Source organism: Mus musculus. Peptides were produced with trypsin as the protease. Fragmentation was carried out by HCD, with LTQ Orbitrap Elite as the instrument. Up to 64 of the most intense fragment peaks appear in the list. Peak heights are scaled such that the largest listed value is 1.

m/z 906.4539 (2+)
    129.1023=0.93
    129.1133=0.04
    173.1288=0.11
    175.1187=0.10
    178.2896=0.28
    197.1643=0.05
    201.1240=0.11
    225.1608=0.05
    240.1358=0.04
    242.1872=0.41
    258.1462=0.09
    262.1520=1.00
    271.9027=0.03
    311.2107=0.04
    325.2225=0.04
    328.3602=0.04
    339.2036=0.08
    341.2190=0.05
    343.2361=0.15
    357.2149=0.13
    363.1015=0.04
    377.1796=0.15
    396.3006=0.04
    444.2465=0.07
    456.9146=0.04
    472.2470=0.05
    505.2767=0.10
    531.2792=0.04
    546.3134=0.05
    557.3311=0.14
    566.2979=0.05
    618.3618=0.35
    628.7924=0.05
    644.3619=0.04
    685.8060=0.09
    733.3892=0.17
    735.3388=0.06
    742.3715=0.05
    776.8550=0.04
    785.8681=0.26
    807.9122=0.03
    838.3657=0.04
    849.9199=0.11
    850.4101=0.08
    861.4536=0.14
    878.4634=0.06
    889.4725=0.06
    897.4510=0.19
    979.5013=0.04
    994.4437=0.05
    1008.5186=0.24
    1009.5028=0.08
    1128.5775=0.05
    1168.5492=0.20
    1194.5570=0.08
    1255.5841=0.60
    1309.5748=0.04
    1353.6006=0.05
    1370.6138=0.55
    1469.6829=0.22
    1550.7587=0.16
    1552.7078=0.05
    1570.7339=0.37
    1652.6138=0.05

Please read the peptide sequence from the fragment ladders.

Precursor: m/z 906.4539; charge: 2+; neutral mass: 1810.893 Da.

y-ion ladder, read starting at the C-terminus, from H2O plus a proton (19.018):
y1 175.1187: +156.1009 = R
y2 262.1520: +87.0333 = S
y3 377.1796: +115.0276 = D
y4 505.2767: +128.0971 = K
y5 618.3618: +113.0851 = L/I
y6 733.3892: +115.0274 = D
y7 861.4536: +128.0644 = Q
y8 1008.5186: +147.0650 = F
y9 1168.5492: +160.0306 = C(+57.02)
y10 1255.5841: +87.0349 = S
y11 1370.6138: +115.0297 = D
y12 1469.6829: +99.0691 = V
y13 1570.7339: +101.0510 = T
The last y ion falls 241.17 short of MH+, which corresponds to maybe K + L/I; order not shown

b series from the N-terminal end, starting value H+ (1.007):
b2 242.1872: +241.1799 = maybe K + L/I; order not shown
b3 343.2361: +101.0489 = T
b5 557.3311: +214.0950 = maybe D + V; order not shown
b6 644.3619: +87.0308 = S
b(n) 1194.5570: +550.1951 = a gap (residues unknown)
b(n) 1550.7587: +356.2017 = a gap (residues unknown)
Delta (MH+ - H2O - last b): 243.13 = maybe D + K, or R + S; order not shown

What the steps support is [241.1799]TVDSC[Carbamidomethyl]FQDLKDSR; they leave the rest open. Read L as L or I.

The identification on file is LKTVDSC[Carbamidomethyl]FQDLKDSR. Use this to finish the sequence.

241.1799 Da is LK, whose residues add up to 241.179.
The whole peptide comes to 1810.888 Da, against 1810.893 measured.

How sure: high
Interpreted peaks:
  129.1133 imm R
  173.1288 internal TV-CO
  175.1187 y_1
  201.1240 internal TV
  225.1608 b_2-NH3
  242.1872 b_2
  262.1520 y_2
  325.2225 b_3-H2O
  343.2361 b_3
  357.2149 internal DLK
  363.1015 internal DSC[Carbamidomethyl]
  377.1796 y_3
  444.2465 internal KTVD
  472.2470 internal DLKD
  505.2767 y_4
  557.3311 b_5
  618.3618 y_5
  644.3619 b_6
  685.8060 y_11++
  733.3892 y_6
  735.3388 y_12++
  776.8550 y_13-H2O++
  785.8681 y_13++
  849.9199 y_14++
  861.4536 y_7
  897.4510 parent-H2O++
  1008.5186 y_8
  1168.5492 y_9
  1194.5570 b_10
  1255.5841 y_10
  1353.6006 y_11-NH3
  1370.6138 y_11
  1469.6829 y_12
  1550.7587 b_13
  1552.7078 y_13-H2O
  1570.7339 y_13